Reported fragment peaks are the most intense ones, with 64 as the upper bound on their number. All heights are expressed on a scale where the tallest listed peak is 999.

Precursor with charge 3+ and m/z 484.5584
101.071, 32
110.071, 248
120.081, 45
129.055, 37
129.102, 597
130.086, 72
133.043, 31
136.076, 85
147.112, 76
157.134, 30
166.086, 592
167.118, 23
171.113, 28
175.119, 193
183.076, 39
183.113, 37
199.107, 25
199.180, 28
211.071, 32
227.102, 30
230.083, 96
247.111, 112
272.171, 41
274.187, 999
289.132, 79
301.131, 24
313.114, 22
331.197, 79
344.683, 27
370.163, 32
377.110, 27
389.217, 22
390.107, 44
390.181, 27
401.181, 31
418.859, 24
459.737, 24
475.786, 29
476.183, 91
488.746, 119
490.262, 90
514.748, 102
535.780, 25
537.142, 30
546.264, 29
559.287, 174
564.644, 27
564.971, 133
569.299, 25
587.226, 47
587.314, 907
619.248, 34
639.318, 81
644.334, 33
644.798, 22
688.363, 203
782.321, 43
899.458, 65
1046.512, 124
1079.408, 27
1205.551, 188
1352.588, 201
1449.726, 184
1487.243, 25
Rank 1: VM[Oxidation]NDC[Carbamidomethyl]KTPTDVR 99%
Molecular formula: C57H98N18O22S2
Calculated monoisotopic mass: 1450.6544 Da
Intensity explained: 50%
Bond coverage: 10 of 11
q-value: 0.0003
Measured neutral mass: 1450.653 Da
Identified fragments: imm C(cam) = 133.043; internal-TP-28 = 171.113; y1 = 175.119; b2-64 = 183.113; internal-TP = 199.107; b2 = 247.111; y2 = 274.187; internal-C[Carbamidomethyl]K = 289.132; y6^2 = 344.683; internal-M[Oxidation]ND = 377.110; y3 = 389.217; internal-NDC[Carbamidomethyl] = 390.107; internal-C[Carbamidomethyl]KT = 390.181; b4 = 476.183; y8^2 = 488.746; y4 = 490.262; internal-M[Oxidation]NDC[Carbamidomethyl] = 537.142; y9^2 = 546.264; y5-18 = 569.299; y5 = 587.314; y6 = 688.363; y10 = 1205.551; y11 = 1352.588

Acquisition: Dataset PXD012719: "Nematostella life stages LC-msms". The origin of the sample is Nematostella vectensis. Proteolytic enzyme: trypsin. Instrument: Q Exactive. The software merged each recognised isotope cluster into one peak at charge 1.